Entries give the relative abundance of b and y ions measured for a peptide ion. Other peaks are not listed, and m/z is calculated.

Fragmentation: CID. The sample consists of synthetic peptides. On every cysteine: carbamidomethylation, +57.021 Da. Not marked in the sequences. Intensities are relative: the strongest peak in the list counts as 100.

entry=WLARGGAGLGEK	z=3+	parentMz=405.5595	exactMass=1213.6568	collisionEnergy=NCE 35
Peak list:
Peak: 147.11 / 1 <y1>, Peak: 223.63 / 1 <y4 2+>, Peak: 252.14 / 1 <y5 2+>, Peak: 264.16 / 1 <b4 2+>, Peak: 276.16 / 1 <y2>, Peak: 287.66 / 1 <y6 2+>,
Peak: 300.17 / 14 <b2>, Peak: 333.18 / 2 <y3>, Peak: 344.68 / 1 <y8 2+>, Peak: 356.70 / 1 <b7 2+>, Peak: 371.21 / 1 <b3>, Peak: 422.74 / 2 <y9 2+>,
Peak: 441.75 / 1 <b9 2+>, Peak: 446.26 / 1 <y4>, Peak: 458.25 / 100 <y10 2+>, Peak: 503.28 / 2 <y5>, Peak: 514.80 / 60 <y11 2+>, Peak: 527.31 / 1 <b4>,
Peak: 534.78 / 3 <b11 2+>, Peak: 574.32 / 1 <y6>, Peak: 584.33 / 1 <b5>, Peak: 631.34 / 1 <y7>, Peak: 641.35 / 1 <b6>, Peak: 688.36 / 1 <y8>,
Peak: 712.39 / 1 <b7>, Peak: 769.41 / 1 <b8>, Peak: 882.49 / 1 <b9>, Peak: 939.52 / 1 <b10>

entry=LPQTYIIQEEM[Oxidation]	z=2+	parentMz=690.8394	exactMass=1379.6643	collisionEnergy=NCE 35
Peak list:
Peak: 211.14 / 1 <b2>, Peak: 295.10 / 13 <y2>, Peak: 339.20 / 2 <b3>, Peak: 424.14 / 17 <y3>, Peak: 440.25 / 4 <b4>, Peak: 552.20 / 82 <y4>,
Peak: 603.31 / 25 <b5>, Peak: 665.28 / 100 <y5>, Peak: 716.40 / 87 <b6>, Peak: 778.37 / 27 <y6>, Peak: 829.48 / 91 <b7>, Peak: 941.43 / 8 <y7>,
Peak: 957.54 / 46 <b8>, Peak: 1042.48 / 4 <y8>, Peak: 1086.58 / 22 <b9>, Peak: 1170.53 / 1 <y9>, Peak: 1215.63 / 34 <b10>, Peak: 1267.59 / 1 <y10>

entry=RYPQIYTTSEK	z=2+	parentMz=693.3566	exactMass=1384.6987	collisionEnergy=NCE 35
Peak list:
Peak: 276.16 / 7 <y2>, Peak: 283.15 / 1 <y5 2+>, Peak: 320.17 / 14 <b2>, Peak: 329.69 / 3 <b5 2+>, Peak: 363.19 / 27 <y3>, Peak: 411.22 / 6 <b6 2+>,
Peak: 417.22 / 2 <b3>, Peak: 421.22 / 1 <y7 2+>, Peak: 461.74 / 16 <b7 2+>, Peak: 464.24 / 28 <y4>, Peak: 485.25 / 1 <y8 2+>, Peak: 512.27 / 2 <b8 2+>,
Peak: 533.77 / 8 <y9 2+>, Peak: 545.28 / 22 <b4>, Peak: 555.78 / 1 <b9 2+>, Peak: 565.28 / 47 <y5>, Peak: 615.31 / 3 <y10 2+>, Peak: 620.30 / 3 <b10 2+>,
Peak: 658.37 / 80 <b5>, Peak: 728.35 / 48 <y6>, Peak: 821.43 / 79 <b6>, Peak: 841.43 / 12 <y7>, Peak: 922.48 / 53 <b7>, Peak: 969.49 / 2 <y8>,
Peak: 1023.53 / 54 <b8>, Peak: 1066.54 / 45 <y9>, Peak: 1110.56 / 45 <b9>, Peak: 1229.60 / 19 <y10>, Peak: 1239.60 / 100 <b10>

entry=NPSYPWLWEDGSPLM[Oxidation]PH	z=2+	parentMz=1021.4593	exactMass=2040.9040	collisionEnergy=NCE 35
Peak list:
Peak: 299.14 / 1 <b3>, Peak: 400.16 / 3 <y3>, Peak: 435.19 / 1 <y8 2+>, Peak: 462.20 / 5 <b4>, Peak: 499.72 / 1 <y9 2+>, Peak: 513.25 / 1 <y4>,
Peak: 559.25 / 1 <b5>, Peak: 610.30 / 28 <y5>, Peak: 649.30 / 1 <y11 2+>, Peak: 697.33 / 7 <y6>, Peak: 742.34 / 1 <y12 2+>, Peak: 745.33 / 3 <b6>,
Peak: 754.36 / 17 <y7>, Peak: 790.86 / 28 <y13 2+>, Peak: 858.41 / 15 <b7>, Peak: 869.38 / 16 <y8>, Peak: 872.40 / 34 <y14 2+>, Peak: 915.91 / 5 <y15 2+>,
Peak: 964.44 / 27 <y16 2+>, Peak: 998.42 / 18 <y9>, Peak: 1044.49 / 6 <b8>, Peak: 1173.54 / 7 <b9>, Peak: 1184.50 / 40 <y10>, Peak: 1288.56 / 11 <b10>,
Peak: 1297.59 / 12 <y11>, Peak: 1345.58 / 3 <b11>, Peak: 1432.62 / 15 <b12>, Peak: 1483.67 / 4 <y12>, Peak: 1529.67 / 1 <b13>, Peak: 1580.72 / 100 <y13>,
Peak: 1642.75 / 4 <b14>, Peak: 1743.78 / 6 <y14>, Peak: 1789.79 / 6 <b15>, Peak: 1830.82 / 1 <y15>

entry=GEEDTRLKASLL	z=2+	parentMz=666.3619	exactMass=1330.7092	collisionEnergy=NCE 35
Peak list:
Peak: 187.07 / 1 <b2>, Peak: 245.19 / 10 <y2>, Peak: 316.11 / 5 <b3>, Peak: 332.22 / 3 <y3>, Peak: 344.65 / 1 <b6 2+>, Peak: 401.19 / 5 <b7 2+>,
Peak: 403.26 / 7 <y4>, Peak: 431.14 / 5 <b4>, Peak: 451.30 / 49 <y8 2+>, Peak: 465.24 / 10 <b8 2+>, Peak: 500.76 / 30 <b9 2+>, Peak: 508.81 / 19 <y9 2+>,
Peak: 531.35 / 11 <y5>, Peak: 532.19 / 7 <b5>, Peak: 544.27 / 28 <b10 2+>, Peak: 573.33 / 54 <y10 2+>, Peak: 600.81 / 100 <b11 2+>, Peak: 637.85 / 2 <y11 2+>,
Peak: 644.43 / 10 <y6>, Peak: 688.29 / 20 <b6>, Peak: 800.54 / 5 <y7>, Peak: 801.37 / 30 <b7>, Peak: 901.58 / 16 <y8>, Peak: 929.47 / 53 <b8>,
Peak: 1000.51 / 19 <b9>, Peak: 1016.61 / 6 <y9>, Peak: 1087.54 / 5 <b10>, Peak: 1145.65 / 3 <y10>

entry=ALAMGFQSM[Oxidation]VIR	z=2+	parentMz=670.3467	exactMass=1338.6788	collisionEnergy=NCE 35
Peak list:
Peak: 256.17 / 17 <b3>, Peak: 288.20 / 12 <y2>, Peak: 375.20 / 1 <y6 2+>, Peak: 387.21 / 20 <b4>, Peak: 387.27 / 20 <y3>, Peak: 444.23 / 17 <b5>,
Peak: 448.74 / 2 <y7 2+>, Peak: 477.25 / 4 <y8 2+>, Peak: 534.31 / 16 <y4>, Peak: 542.77 / 65 <y9 2+>, Peak: 578.29 / 100 <y10 2+>, Peak: 591.30 / 23 <b6>,
Peak: 621.34 / 41 <y5>, Peak: 634.83 / 8 <y11 2+>, Peak: 719.35 / 18 <b7>, Peak: 749.40 / 37 <y6>, Peak: 806.39 / 9 <b8>, Peak: 896.47 / 33 <y7>,
Peak: 953.42 / 82 <b9>, Peak: 953.49 / 82 <y8>, Peak: 1052.49 / 18 <b10>, Peak: 1084.53 / 19 <y9>, Peak: 1155.56 / 11 <y10>, Peak: 1165.57 / 37 <b11>

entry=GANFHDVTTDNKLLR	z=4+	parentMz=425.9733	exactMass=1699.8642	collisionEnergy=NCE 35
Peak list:
Peak: 129.07 / 20 <b2>, Peak: 175.12 / 3 <y1>, Peak: 177.13 / 1 <y4 3+>, Peak: 201.15 / 1 <y3 2+>, Peak: 215.15 / 1 <y5 3+>, Peak: 243.11 / 3 <b3>,
Peak: 253.49 / 1 <y6 3+>, Peak: 264.12 / 2 <b5 2+>, Peak: 265.19 / 1 <y4 2+>, Peak: 287.17 / 1 <y7 3+>, Peak: 288.20 / 4 <y2>, Peak: 320.85 / 3 <y8 3+>,
Peak: 321.64 / 2 <b6 2+>, Peak: 322.22 / 100 <y5 2+>, Peak: 371.17 / 7 <b7 2+>, Peak: 379.73 / 3 <y6 2+>, Peak: 390.18 / 7 <b4>, Peak: 401.29 / 9 <y3>,
Peak: 430.25 / 4 <y7 2+>, Peak: 437.91 / 19 <y11 3+>, Peak: 471.90 / 3 <b13 3+>, Peak: 472.22 / 3 <b9 2+>, Peak: 480.78 / 46 <y8 2+>, Peak: 527.24 / 6 <b5>,
Peak: 529.73 / 30 <b10 2+>, Peak: 530.31 / 30 <y9 2+>, Peak: 548.62 / 6 <y14 3+>, Peak: 586.75 / 1 <b11 2+>, Peak: 587.82 / 12 <y10 2+>, Peak: 642.26 / 2 <b6>,
Peak: 643.42 / 1 <y5>, Peak: 650.80 / 1 <b12 2+>, Peak: 656.35 / 12 <y11 2+>, Peak: 707.34 / 1 <b13 2+>, Peak: 729.89 / 1 <y12 2+>, Peak: 741.33 / 4 <b7>,
Peak: 758.45 / 1 <y6>, Peak: 786.91 / 1 <y13 2+>, Peak: 822.43 / 1 <y14 2+>, Peak: 842.38 / 2 <b8>, Peak: 859.50 / 1 <y7>, Peak: 943.43 / 1 <b9>,
Peak: 1059.62 / 1 <y9>, Peak: 1172.50 / 1 <b11>